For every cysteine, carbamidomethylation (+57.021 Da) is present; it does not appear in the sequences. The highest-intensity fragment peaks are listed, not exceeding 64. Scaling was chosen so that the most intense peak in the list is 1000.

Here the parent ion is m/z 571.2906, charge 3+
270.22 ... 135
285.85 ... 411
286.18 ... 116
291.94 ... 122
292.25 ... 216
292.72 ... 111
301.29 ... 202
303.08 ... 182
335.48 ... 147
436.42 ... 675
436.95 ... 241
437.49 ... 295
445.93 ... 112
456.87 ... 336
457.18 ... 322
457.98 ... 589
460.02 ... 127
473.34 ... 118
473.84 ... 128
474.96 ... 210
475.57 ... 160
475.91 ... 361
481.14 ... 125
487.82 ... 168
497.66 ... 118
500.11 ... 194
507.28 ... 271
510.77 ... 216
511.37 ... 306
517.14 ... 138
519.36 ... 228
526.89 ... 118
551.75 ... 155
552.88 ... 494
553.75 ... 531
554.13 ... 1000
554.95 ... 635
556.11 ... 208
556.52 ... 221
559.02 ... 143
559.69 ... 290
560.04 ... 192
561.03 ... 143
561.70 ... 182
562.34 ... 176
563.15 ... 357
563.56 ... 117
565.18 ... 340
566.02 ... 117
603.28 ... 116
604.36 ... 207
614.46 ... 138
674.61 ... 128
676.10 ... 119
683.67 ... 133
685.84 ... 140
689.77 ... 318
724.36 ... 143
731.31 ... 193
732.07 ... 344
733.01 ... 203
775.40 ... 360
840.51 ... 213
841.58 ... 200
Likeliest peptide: VFDEIPHRDNNSIR (strong, 90%)
Calculated monoisotopic mass: 1710.8438 Da | Bond coverage: 4 of 13
Ion assignments:
270.22 ... 135 y2-H2O+
285.85 ... 411 none
286.18 ... 116 none
291.94 ... 122 none
292.25 ... 216 none
292.72 ... 111 none
301.29 ... 202 none
303.08 ... 182 none
335.48 ... 147 none
436.42 ... 675 none
436.95 ... 241 none
437.49 ... 295 none
445.93 ... 112 none
456.87 ... 336 none
457.18 ... 322 none
457.98 ... 589 none
460.02 ... 127 none
473.34 ... 118 none
473.84 ... 128 none
474.96 ... 210 none
475.57 ... 160 none
475.91 ... 361 b12+++
481.14 ... 125 none
487.82 ... 168 none
497.66 ... 118 none
500.11 ... 194 none
507.28 ... 271 none
510.77 ... 216 none
511.37 ... 306 none
517.14 ... 138 none
519.36 ... 228 none
526.89 ... 118 none
551.75 ... 155 none
552.88 ... 494 none
553.75 ... 531 none
554.13 ... 1000 none
554.95 ... 635 none
556.11 ... 208 none
556.52 ... 221 none
559.02 ... 143 none
559.69 ... 290 none
560.04 ... 192 none
561.03 ... 143 none
561.70 ... 182 none
562.34 ... 176 none
563.15 ... 357 none
563.56 ... 117 none
565.18 ... 340 none
566.02 ... 117 none
603.28 ... 116 y5+
604.36 ... 207 b5+
614.46 ... 138 none
674.61 ... 128 none
676.10 ... 119 y11++
683.67 ... 133 none
685.84 ... 140 none
689.77 ... 318 none
724.36 ... 143 none
731.31 ... 193 none
732.07 ... 344 none
733.01 ... 203 none
775.40 ... 360 none
840.51 ... 213 none
841.58 ... 200 none

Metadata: The sample is from Arabidopsis thaliana. The sample: strain: Col-0; material: seedlings; time: 12 days growth; extract: Strep-Tactin affinity purification of TST-AGO1 complexes. Digestion of the proteins employed trypsin. Which instrument and fragmentation? Orbitrap Fusion and CID. Expect fragment mass errors of up to 0.5 m/z.